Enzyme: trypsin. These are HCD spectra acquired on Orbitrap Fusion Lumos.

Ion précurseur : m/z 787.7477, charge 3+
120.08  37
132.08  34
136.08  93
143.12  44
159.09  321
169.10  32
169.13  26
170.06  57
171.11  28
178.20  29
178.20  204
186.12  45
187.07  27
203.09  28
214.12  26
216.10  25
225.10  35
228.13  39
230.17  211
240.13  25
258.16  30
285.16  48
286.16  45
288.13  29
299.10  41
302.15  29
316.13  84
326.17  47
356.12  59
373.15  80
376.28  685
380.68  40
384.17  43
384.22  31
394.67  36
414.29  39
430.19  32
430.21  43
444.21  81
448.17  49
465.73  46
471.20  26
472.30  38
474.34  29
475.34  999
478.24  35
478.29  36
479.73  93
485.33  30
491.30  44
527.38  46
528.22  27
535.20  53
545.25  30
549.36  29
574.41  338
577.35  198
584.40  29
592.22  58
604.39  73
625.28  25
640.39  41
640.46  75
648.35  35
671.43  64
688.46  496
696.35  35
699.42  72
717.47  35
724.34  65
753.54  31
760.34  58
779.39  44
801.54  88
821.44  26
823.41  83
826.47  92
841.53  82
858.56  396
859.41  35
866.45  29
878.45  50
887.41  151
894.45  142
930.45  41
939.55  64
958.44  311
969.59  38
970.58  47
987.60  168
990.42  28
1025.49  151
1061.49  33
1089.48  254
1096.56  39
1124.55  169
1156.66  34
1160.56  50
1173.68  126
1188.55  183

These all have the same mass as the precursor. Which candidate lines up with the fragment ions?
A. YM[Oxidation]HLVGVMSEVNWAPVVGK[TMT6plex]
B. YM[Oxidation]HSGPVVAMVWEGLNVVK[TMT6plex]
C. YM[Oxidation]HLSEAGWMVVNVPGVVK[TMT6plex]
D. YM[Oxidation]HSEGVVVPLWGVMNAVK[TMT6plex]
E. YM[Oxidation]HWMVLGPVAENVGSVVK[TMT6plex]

YM[Oxidation]HSGPVVAMVWEGLNVVK[TMT6plex], listed as B.

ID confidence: 95%
Marked peaks: Imm-Y = 136.08, internal-VA-CO = 143.12, Imm-W = 159.09, internal-VA = 171.11, internal-NV-CO = 186.12, internal-EG = 187.07, internal-AM = 203.09, internal-NV = 214.12, internal-HS = 225.10, internal-LN = 228.13, whole tag = 230.17, internal-VW-CO = 258.16, internal-GLN = 285.16, internal-VW = 286.16, internal-WE-CO = 288.13, internal-VAM = 302.15, internal-WE = 316.13, internal-WEG = 373.15, y1 = 376.28, b3-CH4SO = 384.17, internal-GLNV = 384.22, b7(2+) = 394.67, b8(2+) = 444.21, b3 = 448.17, b4-CH4SO = 471.20, y2 = 475.34, b9(2+) = 479.73, b5-CH4SO = 528.22, b4 = 535.20, b10(2+) = 545.25, y3 = 574.41, b5 = 592.22, b6-CH4SO = 625.28, y4-NH3 = 671.43, y4 = 688.46, b7-CH4SO = 724.34, y5 = 801.54, b8-CH4SO = 823.41, y6-NH3 = 841.53, y6 = 858.56, a8 = 859.41, b8 = 887.41, b9-CH4SO = 894.45, a9 = 930.45, b9 = 958.44, y7-H2O = 969.59, y7-NH3 = 970.58, y7 = 987.60, b10-CH4SO = 1025.49, a10 = 1061.49, b10 = 1089.48, b11-CH4SO = 1124.55, y8-NH3 = 1156.66, a11 = 1160.56, y8 = 1173.68, b11 = 1188.55